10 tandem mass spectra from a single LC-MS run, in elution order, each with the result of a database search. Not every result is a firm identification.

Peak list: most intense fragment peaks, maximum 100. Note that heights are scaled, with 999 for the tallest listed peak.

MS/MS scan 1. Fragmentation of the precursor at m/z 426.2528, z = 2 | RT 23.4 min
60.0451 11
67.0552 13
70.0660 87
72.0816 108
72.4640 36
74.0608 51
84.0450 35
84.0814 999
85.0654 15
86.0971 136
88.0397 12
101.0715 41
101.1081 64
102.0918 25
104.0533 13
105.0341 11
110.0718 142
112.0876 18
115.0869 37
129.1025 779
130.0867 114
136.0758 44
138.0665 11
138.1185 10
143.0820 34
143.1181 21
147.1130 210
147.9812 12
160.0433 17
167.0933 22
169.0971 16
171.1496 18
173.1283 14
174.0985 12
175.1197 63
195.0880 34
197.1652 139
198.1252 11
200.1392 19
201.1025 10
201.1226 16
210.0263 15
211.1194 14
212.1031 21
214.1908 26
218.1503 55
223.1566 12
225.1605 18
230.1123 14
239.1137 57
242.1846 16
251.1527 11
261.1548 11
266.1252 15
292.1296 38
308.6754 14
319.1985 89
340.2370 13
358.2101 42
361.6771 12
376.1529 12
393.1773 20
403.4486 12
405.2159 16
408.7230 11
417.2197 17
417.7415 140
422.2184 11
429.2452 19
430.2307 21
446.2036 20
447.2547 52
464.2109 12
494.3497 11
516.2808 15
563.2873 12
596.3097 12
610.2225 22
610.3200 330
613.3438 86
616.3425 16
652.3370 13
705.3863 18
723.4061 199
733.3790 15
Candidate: KIYQTAK
Conf.: secure
Lower-ranked matches: none found
Elemental formula: C39H66N10O11
What each peak is: 147.1130 is y1 +K | 218.1503 is y2 +A | 319.1985 is y3 +T | 447.2547 is y4 +Q | 610.3200 is y5 +Y | 723.4061 is y6 +I | 242.1846 is b2 +KI | 705.3863 is b6 | 129.1025 is y1-H2O | 130.0867 is y1-NH3 | 200.1392 is y2-H2O | 201.1226 is y2-NH3 | 429.2452 is y4-H2O | 430.2307 is y4-NH3 | 225.1605 is b2-NH3 | 516.2808 is b4-NH3 | 616.3425 is b5-H2O | 308.6754 is b5-H2O^2+ | 101.1081 is a1 | 214.1908 is a2 | 417.7415 is prec-NH3^2+ | 393.1773 is int(YQT) | 405.2159 is int(IYQ) | 464.2109 is int(YQTA) | 74.0608 is Imm-T | 84.0450 is Imm-Q-NH3 | 84.0814 is Imm-K-NH3 | 86.0971 is Imm-L/I | 101.0715 is Imm-Q | 136.0758 is Imm-Y

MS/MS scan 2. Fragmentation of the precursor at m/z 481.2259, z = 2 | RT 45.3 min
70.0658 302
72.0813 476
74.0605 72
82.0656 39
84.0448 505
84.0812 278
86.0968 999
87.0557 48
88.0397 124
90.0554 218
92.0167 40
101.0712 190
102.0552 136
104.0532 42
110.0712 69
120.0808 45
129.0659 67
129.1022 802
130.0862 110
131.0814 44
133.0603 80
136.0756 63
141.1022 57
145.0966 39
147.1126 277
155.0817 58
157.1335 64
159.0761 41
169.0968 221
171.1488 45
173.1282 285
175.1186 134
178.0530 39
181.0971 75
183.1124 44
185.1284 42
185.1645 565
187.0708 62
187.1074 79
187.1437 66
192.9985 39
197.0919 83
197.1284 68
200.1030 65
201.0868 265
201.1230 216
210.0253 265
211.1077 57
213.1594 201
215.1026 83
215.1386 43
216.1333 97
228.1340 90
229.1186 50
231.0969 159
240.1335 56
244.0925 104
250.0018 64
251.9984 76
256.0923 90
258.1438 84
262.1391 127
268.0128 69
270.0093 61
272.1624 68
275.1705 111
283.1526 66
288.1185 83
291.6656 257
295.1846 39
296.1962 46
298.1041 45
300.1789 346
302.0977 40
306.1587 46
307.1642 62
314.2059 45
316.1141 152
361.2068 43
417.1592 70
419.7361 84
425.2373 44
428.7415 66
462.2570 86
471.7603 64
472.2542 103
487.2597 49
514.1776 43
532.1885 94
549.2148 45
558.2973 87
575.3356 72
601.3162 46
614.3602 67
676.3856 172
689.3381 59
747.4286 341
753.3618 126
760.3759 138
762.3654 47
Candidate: VITEGEDQA
Conf.: probable
Lower-ranked matches: none found
Elemental formula: C39H64N10O18
What each peak is: 90.0554 is y1 +A | 213.1594 is b2 +VI | 314.2059 is b3 +T | 200.1030 is y2-H2O | 201.0868 is y2-NH3 | 316.1141 is y3-NH3 | 296.1962 is b3-H2O | 425.2373 is b4-H2O | 185.1645 is a2 | 288.1185 is int(TEG) | 302.0977 is int(GED) | 417.1592 is int(TEGE) | 72.0813 is Imm-V | 74.0605 is Imm-T | 84.0448 is Imm-E-H2O | 86.0968 is Imm-L/I | 88.0397 is Imm-D | 101.0712 is Imm-Q | 102.0552 is Imm-E
Probably mixed in: SKATLTVDK (2+), giving 147.1126 is y1 | 216.1333 is b2 | 262.1391 is y2 | 361.2068 is y3 | 462.2570 is y4 | 575.3356 is y5 | 676.3856 is y6 | 747.4286 is y7

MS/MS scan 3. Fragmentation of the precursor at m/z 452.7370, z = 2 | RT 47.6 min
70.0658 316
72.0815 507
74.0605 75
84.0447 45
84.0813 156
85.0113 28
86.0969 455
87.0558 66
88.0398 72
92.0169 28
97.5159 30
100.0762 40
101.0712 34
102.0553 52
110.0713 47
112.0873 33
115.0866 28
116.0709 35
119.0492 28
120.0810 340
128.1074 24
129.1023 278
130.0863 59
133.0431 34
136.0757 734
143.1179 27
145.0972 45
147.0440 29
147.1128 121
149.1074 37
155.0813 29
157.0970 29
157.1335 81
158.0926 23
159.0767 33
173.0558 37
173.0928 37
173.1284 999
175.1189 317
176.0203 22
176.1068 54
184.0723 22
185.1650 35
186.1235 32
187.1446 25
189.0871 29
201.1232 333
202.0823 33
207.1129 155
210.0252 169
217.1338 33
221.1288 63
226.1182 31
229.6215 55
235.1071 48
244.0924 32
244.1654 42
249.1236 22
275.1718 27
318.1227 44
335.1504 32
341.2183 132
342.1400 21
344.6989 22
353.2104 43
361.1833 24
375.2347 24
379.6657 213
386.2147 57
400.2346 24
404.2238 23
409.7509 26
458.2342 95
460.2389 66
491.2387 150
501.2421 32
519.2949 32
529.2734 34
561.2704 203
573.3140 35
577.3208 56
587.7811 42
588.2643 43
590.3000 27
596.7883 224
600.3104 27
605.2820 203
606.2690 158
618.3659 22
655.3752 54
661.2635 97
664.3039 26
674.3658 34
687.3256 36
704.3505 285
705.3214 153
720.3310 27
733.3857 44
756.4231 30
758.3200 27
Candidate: SIVNGVC[+57.0215]R
Conf.: secure
Lower-ranked matches: none found
Elemental formula: C36H65N13O12S
What each peak is: 175.1189 is y1 +R | 335.1504 is y2 +C[+57.0215] | 491.2387 is y4 +GV | 605.2820 is y5 +N | 704.3505 is y6 +V | 201.1232 is b2 +SI | 158.0926 is y1-NH3 | 318.1227 is y2-NH3 | 687.3256 is y6-NH3 | 173.1284 is a2 | 72.0815 is Imm-V | 86.0969 is Imm-L/I | 87.0558 is Imm-N | 112.0873 is Imm-R-NH3 | 133.0431 is Imm-C(cam)
Probably mixed in: ATDVMIAGK (2+), giving 147.1128 is y1 | 173.0928 is b2 | 275.1718 is y3 | 519.2949 is y5 | 618.3659 is y6 | 733.3857 is y7

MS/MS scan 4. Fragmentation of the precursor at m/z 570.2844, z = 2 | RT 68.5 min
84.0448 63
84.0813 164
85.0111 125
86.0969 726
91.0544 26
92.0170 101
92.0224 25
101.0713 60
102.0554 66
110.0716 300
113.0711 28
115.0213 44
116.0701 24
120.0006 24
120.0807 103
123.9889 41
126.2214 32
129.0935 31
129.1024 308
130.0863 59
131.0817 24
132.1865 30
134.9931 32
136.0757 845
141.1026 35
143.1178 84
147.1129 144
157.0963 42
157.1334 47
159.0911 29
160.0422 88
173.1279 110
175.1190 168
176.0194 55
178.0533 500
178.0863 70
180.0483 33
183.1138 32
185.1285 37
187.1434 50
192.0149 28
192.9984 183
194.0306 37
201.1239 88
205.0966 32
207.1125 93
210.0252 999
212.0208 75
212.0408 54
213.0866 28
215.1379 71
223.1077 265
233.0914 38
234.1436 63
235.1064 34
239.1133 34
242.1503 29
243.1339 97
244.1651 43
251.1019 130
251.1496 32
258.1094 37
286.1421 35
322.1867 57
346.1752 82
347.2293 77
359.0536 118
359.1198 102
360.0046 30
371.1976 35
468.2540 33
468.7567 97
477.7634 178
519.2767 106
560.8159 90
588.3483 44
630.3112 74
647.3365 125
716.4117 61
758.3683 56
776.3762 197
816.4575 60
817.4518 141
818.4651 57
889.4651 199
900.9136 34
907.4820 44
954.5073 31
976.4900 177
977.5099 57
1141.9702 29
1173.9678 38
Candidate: YSLEQGDLSK
Conf.: secure
Lower-ranked matches: none found
Elemental formula: C49H78N12O19
What each peak is: 147.1129 is y1 +K | 234.1436 is y2 +S | 347.2293 is y3 +L | 519.2767 is y5 +GD | 647.3365 is y6 +Q | 776.3762 is y7 +E | 889.4651 is y8 +L | 976.4900 is y9 +S | 251.1019 is b2 +YS | 129.1024 is y1-H2O | 130.0863 is y1-NH3 | 630.3112 is y6-NH3 | 758.3683 is y7-H2O | 233.0914 is b2-H2O | 346.1752 is b3-H2O | 223.1077 is a2 | 286.1421 is int(GDL) | 84.0448 is Imm-E-H2O | 84.0813 is Imm-K-NH3 | 86.0969 is Imm-L/I | 101.0713 is Imm-Q | 102.0554 is Imm-E | 136.0757 is Imm-Y

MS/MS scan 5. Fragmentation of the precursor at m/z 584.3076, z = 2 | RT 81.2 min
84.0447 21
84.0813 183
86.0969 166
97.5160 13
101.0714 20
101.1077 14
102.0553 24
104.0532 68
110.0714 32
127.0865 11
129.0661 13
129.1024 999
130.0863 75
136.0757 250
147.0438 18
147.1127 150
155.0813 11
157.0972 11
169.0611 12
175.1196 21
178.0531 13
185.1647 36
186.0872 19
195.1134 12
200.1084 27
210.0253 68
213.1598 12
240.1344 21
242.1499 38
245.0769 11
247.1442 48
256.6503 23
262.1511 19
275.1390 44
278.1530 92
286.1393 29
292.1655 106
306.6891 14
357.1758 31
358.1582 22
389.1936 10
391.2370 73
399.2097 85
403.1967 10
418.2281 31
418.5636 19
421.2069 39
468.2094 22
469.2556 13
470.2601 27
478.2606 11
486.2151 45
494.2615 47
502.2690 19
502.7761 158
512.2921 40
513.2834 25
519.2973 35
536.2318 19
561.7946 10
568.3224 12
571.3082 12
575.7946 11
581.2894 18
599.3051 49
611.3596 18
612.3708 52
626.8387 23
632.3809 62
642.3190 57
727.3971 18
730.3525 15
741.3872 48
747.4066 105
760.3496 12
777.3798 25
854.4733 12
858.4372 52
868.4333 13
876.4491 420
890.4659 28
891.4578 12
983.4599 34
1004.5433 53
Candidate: YKEDIQLMK
Conf.: secure
Lower-ranked matches: none found
Elemental formula: C52H86N12O16S
What each peak is: 147.1127 is y1 +K | 278.1530 is y2 +M | 391.2370 is y3 +L | 519.2973 is y4 +Q | 632.3809 is y5 +I | 747.4066 is y6 +D | 876.4491 is y7 +E | 1004.5433 is y8 +K | 502.7761 is y8^2+ | 292.1655 is b2 +YK | 421.2069 is b3 +E | 536.2318 is b4 +D | 777.3798 is b6 +IQ | 389.1936 is b6^2+ | 890.4659 is b7 +L | 129.1024 is y1-H2O | 130.0863 is y1-NH3 | 502.2690 is y4-NH3 | 858.4372 is y7-H2O | 494.2615 is y8-NH3^2+ | 275.1390 is b2-NH3 | 403.1967 is b3-H2O | 760.3496 is b6-NH3 | 575.7946 is prec-NH3^2+ | 242.1499 is int(IQ) | 245.0769 is int(ED) | 357.1758 is int(DIQ) | 358.1582 is int(EDI) | 470.2601 is int(DIQL) | 84.0447 is Imm-E-H2O | 84.0813 is Imm-K-NH3 | 86.0969 is Imm-L/I | 101.0714 is Imm-Q | 101.1077 is Imm-K | 102.0553 is Imm-E | 104.0532 is Imm-M | 136.0757 is Imm-Y

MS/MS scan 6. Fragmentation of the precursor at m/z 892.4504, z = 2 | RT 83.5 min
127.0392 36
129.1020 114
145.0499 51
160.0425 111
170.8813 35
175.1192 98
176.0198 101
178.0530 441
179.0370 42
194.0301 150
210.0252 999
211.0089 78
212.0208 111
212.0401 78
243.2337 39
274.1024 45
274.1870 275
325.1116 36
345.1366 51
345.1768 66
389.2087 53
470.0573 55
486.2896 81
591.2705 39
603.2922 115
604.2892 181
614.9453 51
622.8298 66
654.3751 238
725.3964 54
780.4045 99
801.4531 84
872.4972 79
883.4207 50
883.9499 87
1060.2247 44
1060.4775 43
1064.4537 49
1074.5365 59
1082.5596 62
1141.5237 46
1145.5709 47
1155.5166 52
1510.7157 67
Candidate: TKDAGQTIEDKAHDVR
Conf.: probable
Lower-ranked matches: none found
Elemental formula: C73H122N24O28
Organism: Arabidopsis thaliana
What each peak is: 175.1192 is y1 +R | 274.1870 is y2 +V | 1082.5596 is y9 | 345.1768 is b3 +TKD | 1510.7157 is b14

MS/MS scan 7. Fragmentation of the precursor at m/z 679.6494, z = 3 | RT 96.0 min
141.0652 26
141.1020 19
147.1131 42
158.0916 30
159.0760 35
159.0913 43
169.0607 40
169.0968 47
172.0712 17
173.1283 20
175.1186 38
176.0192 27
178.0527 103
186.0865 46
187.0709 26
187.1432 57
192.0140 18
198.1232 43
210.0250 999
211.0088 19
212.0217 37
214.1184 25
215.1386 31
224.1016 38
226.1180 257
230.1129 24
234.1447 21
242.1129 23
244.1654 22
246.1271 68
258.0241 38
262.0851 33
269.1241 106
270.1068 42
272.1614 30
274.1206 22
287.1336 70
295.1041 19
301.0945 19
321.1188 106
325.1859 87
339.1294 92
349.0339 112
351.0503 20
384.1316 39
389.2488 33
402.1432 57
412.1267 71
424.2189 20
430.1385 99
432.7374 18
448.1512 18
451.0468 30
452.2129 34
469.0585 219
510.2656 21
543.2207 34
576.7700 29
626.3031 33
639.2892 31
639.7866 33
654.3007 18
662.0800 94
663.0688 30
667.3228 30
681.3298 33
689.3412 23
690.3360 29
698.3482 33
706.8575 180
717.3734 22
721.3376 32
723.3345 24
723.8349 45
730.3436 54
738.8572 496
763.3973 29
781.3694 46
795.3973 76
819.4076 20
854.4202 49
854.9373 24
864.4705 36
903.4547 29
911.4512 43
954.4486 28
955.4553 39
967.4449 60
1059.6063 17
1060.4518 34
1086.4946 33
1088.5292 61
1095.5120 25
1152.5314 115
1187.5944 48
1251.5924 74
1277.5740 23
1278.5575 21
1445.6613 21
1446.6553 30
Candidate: EGTC[+57.0215]LPQVGQWNMM[+15.9949]NKK
Conf.: uncertain
Lower-ranked matches: EGTC[+57.0215]LPQVGQWNM[+15.9949]MNKK - uncertain
Positional isomers that this scan does not fully resolve.
What each peak is (best match): 147.1131 is y1 +K | 389.2488 is y3 +NK | 667.3228 is y5 +MM[+15.9949] | 781.3694 is y6 +N | 967.4449 is y7 +W | 1095.5120 is y8 +Q | 1152.5314 is y9 +G | 576.7700 is y9^2+ | 1251.5924 is y10 +V | 626.3031 is y10^2+ | 690.3360 is y11^2+ +Q | 738.8572 is y12^2+ +P | 795.3973 is y13^2+ +L | 954.4486 is y16^2+ +GTC[+57.0215] | 187.0709 is b2 +EG | 448.1512 is b4 +TC[+57.0215] | 717.3734 is y6-CH4SO | 903.4547 is y7-CH4SO | 1088.5292 is y9-CH4SO | 1187.5944 is y10-CH4SO | 706.8575 is y12-CH4SO^2+ | 730.3436 is y12-NH3^2+ | 763.3973 is y13-CH4SO^2+ | 169.0607 is b2-H2O | 270.1068 is b3-H2O | 430.1385 is b4-H2O | 543.2207 is b5-H2O | 159.0760 is a2 | 325.1859 is int(PQV) | 510.2656 is int(PQVGQ) | 159.0913 is Imm-W

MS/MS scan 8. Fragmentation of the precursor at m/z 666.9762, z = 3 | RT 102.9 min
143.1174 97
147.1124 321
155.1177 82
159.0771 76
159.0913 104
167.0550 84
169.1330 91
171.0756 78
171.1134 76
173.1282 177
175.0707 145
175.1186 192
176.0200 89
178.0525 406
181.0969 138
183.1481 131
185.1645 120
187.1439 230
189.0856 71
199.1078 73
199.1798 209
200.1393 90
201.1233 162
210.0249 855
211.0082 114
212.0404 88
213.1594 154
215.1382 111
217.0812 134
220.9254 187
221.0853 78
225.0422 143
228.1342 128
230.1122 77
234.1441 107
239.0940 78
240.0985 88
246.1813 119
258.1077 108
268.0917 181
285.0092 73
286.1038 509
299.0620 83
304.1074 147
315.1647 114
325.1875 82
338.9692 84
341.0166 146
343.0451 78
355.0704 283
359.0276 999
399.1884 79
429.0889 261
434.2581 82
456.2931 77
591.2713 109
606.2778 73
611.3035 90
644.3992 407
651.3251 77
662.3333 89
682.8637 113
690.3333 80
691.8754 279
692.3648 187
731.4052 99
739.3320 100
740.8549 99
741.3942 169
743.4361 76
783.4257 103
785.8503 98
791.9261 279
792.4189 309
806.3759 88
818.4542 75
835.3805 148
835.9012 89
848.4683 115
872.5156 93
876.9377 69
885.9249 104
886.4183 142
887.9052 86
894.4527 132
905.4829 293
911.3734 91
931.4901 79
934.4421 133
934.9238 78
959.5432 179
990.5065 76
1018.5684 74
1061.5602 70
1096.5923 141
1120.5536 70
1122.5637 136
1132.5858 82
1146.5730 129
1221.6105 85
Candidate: MPTVDDGHGWC[+57.0215]AQALNVK
Conf.: probable
Lower-ranked matches: none found
Elemental formula: C85H131N25O27S2
What each peak is: 147.1124 is y1 +K | 246.1813 is y2 +V | 743.4361 is y7 | 1146.5730 is y10 +GWC[+57.0215] | 785.8503 is y14^2+ | 835.3805 is y15^2+ +V | 885.9249 is y16^2+ +T | 934.4421 is y17^2+ +P | 159.0913 is Imm-W
Probably mixed in: DSTITVGTQHSLDPLTSVK (3+), giving 434.2581 is y4 | 644.3992 is y6 | 959.5432 is y9 | 1096.5923 is y10

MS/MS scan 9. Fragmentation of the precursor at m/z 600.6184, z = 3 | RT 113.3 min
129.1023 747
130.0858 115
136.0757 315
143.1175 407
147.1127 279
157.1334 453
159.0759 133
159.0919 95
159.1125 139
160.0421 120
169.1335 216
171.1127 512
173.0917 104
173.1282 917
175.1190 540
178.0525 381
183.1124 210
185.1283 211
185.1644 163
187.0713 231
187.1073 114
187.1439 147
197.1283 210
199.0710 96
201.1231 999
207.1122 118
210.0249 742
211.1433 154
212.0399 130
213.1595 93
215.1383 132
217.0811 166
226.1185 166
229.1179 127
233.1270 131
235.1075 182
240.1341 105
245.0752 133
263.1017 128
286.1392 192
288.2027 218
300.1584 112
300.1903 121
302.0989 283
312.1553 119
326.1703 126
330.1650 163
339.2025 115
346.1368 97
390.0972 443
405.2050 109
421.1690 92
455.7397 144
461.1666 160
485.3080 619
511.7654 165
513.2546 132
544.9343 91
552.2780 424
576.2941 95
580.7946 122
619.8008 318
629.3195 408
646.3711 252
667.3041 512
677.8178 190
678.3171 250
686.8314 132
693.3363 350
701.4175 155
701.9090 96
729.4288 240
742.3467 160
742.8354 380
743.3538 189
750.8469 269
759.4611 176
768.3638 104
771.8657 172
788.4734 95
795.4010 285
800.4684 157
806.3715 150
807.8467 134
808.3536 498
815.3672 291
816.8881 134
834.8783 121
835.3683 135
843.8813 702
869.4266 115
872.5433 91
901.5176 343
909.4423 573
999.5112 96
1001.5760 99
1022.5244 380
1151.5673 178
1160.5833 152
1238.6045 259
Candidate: LGEDFSELNKDFTER
Conf.: secure
Lower-ranked matches: none found
Elemental formula: C78H118N20O29
What each peak is: 175.1190 is y1 +R | 405.2050 is y3 +TE | 552.2780 is y4 +F | 667.3041 is y5 +D | 795.4010 is y6 +K | 909.4423 is y7 +N | 1022.5244 is y8 +L | 511.7654 is y8^2+ | 1151.5673 is y9 +E | 576.2941 is y9^2+ | 1238.6045 is y10 +S | 619.8008 is y10^2+ | 693.3363 is y11^2+ +F | 750.8469 is y12^2+ +D | 815.3672 is y13^2+ +E | 843.8813 is y14^2+ +G | 171.1127 is b2 +LG | 300.1584 is b3 +E | 742.3467 is y12-NH3^2+ | 806.3715 is y13-H2O^2+ | 834.8783 is y14-H2O^2+ | 835.3683 is y14-NH3^2+ | 143.1175 is a2 | 302.0989 is int(GED) | 312.1553 is int(SEL-H2O) | 330.1650 is int(SEL)

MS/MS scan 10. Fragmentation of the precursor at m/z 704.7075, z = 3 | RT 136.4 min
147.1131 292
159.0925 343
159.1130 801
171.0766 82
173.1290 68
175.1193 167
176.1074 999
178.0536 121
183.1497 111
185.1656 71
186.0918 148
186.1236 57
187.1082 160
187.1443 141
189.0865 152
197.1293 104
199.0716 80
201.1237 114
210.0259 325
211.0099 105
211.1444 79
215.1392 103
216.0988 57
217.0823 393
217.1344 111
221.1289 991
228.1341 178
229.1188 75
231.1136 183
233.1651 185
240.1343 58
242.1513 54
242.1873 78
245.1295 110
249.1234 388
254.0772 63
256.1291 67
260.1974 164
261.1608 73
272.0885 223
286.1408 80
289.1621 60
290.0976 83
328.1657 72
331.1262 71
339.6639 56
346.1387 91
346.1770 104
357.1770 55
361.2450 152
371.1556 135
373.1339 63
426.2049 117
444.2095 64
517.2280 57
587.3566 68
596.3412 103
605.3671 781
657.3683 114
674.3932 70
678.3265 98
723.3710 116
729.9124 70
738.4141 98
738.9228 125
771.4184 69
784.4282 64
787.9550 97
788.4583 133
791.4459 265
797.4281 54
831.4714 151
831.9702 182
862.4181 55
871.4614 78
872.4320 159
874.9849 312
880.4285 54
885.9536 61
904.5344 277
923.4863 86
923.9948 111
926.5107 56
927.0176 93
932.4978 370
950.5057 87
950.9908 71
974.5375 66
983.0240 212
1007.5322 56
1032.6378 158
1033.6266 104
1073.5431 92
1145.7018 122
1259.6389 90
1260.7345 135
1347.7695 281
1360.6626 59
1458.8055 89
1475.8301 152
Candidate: FTDSSVQSDIKLWPFTLK
Conf.: secure
Lower-ranked matches: none found
Elemental formula: C99H150N22O29
Organism: Arabidopsis thaliana
What each peak is: 147.1131 is y1 +K | 260.1974 is y2 +L | 361.2450 is y3 +T | 605.3671 is y5 +PF | 791.4459 is y6 +W | 904.5344 is y7 +L | 1032.6378 is y8 +K | 1145.7018 is y9 +I | 1260.7345 is y10 +D | 1347.7695 is y11 +S | 674.3932 is y11^2+ | 1475.8301 is y12 +Q | 738.4141 is y12^2+ | 787.9550 is y13^2+ +V | 831.4714 is y14^2+ +S | 874.9849 is y15^2+ +S | 932.4978 is y16^2+ +D | 983.0240 is y17^2+ +T | 249.1234 is b2 +FT | 242.1873 is y2-H2O | 587.3566 is y5-H2O | 1458.8055 is y12-NH3 | 729.9124 is y12-NH3^2+ | 923.4863 is y16-H2O^2+ | 923.9948 is y16-NH3^2+ | 231.1136 is b2-H2O | 346.1387 is b3-H2O | 221.1289 is a2 | 159.1130 is int(SV-CO) | 187.1082 is int(SV) | 187.1443 is int(TL-CO) | 189.0865 is int(TD-CO) | 197.1293 is int(TL-H2O) | 199.0716 is int(TD-H2O) | 201.1237 is int(DI-CO) | 215.1392 is int(TL) | 216.0988 is int(QS) | 217.0823 is int(TD) | 217.1344 is int(PF-CO) | 228.1341 is int(VQ) | 229.1188 is int(DI) | 245.1295 is int(PF) | 272.0885 is int(DSS-H2O) | 290.0976 is int(DSS) | 328.1657 is int(PFT-H2O) | 331.1262 is int(QSD) | 346.1770 is int(PFT) | 444.2095 is int(QSDI) | 159.0925 is Imm-W | 788.4583 is y13^2+ isotope | 831.9702 is y14^2+ isotope

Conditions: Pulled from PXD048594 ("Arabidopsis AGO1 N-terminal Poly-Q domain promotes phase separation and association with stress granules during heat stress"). Species sampled: Arabidopsis thaliana. Sample details: material: seedlings, GFP immunoprecipitate. Proteins were proteolysed with trypsin. Mass spectrometer: Q Exactive Plus.